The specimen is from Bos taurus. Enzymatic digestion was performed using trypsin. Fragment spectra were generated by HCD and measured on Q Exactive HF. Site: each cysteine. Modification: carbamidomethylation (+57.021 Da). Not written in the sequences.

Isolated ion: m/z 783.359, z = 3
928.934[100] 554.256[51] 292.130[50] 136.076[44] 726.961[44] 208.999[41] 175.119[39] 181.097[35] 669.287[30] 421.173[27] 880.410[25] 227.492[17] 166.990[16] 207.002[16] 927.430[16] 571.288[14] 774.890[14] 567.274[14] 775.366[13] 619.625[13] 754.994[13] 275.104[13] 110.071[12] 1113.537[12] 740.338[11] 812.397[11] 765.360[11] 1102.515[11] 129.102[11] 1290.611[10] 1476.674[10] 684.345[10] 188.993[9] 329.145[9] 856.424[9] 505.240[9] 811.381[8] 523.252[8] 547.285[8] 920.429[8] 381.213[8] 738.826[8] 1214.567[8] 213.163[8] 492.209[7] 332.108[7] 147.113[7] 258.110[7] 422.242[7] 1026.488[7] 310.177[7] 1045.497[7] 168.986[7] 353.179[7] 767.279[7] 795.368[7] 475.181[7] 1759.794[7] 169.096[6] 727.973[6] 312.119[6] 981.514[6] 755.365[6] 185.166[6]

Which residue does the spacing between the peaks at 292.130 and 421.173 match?
Here the gap is 129.043, a match for glutamate (E) with its residue mass of 129.043.

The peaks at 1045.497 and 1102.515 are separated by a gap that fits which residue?
The interval measures 57.018 and matches glycine (G), residue mass 57.021.

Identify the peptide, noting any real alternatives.
#1 YQEAPPSVAN[Deamidated]STGPHAASCFGAK, 95%

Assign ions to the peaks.
110.07 imm. H; 129.10 y(1)-H2O; 136.08 imm. Y; 147.11 y(1); 169.10 AP internal; 258.11 QE internal; 275.10 b(2)-NH3; 292.13 b(2); 329.15 QEA internal; 381.21 PPSV internal; 421.17 b(3); 422.24 y(4); 475.18 b(4)-NH3; 492.21 b(4); 523.25 y(10)(2+); 669.29 b(6)-NH3; 738.83 y(15)(2+); 740.34 y(7); 811.38 y(8); 880.41 y(18)(2+); 920.43 y(19)-NH3(2+); 928.93 y(19)(2+); 1045.50 y(10); 1102.52 y(11); 1290.61 y(13); 1476.67 y(15); 1759.79 y(18)

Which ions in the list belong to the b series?
b2, b3 and b4.